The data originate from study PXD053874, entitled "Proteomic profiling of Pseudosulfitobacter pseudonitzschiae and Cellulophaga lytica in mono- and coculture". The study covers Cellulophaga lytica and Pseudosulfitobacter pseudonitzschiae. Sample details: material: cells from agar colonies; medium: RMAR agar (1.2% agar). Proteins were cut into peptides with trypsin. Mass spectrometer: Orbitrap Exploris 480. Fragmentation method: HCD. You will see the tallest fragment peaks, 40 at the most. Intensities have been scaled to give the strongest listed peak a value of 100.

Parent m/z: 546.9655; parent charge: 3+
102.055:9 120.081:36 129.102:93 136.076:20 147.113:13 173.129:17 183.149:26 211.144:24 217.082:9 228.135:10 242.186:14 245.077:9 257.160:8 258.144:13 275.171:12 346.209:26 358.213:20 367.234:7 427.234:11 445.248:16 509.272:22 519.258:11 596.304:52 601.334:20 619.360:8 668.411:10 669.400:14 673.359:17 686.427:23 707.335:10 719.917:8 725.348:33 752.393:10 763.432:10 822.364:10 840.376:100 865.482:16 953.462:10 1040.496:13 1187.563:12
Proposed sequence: LKPLFSIDESYAQK
Match confidence: 99%
PTMs: none
Elemental formula: C76H119N17O23
Calculated mass: 1637.8665 Da
Precursor error: +5.0 ppm
Backbone bonds with an ion: 11 of 13
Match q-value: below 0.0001
Precursor neutral mass: 1637.875 Da
Residues whose order the peaks leave open: L1-K2, P3-L4
Interpreted peaks:
840.376	y7+
129.102	y1-H2O+
596.304	y5+
120.081	imm. F
725.348	y6+
183.149	int PL-CO
346.209	y3+
211.144	int PL
686.427	b6+
509.272	y4+
136.076	imm. Y
358.213	int PLF
673.359	int PLFSID
445.248	int PLFS
242.186	b2+
669.400	b6-NH3+
147.113	y1+
258.144	y2-NH3+
1040.496	y9+
275.171	y2+
1187.563	y10+
953.462	y8+
707.335	y6-H2O+
668.411	b6-H2O+
822.364	y7-H2O+
217.082	int ES
102.055	imm. E
245.077	int DE
257.160	y2-H2O+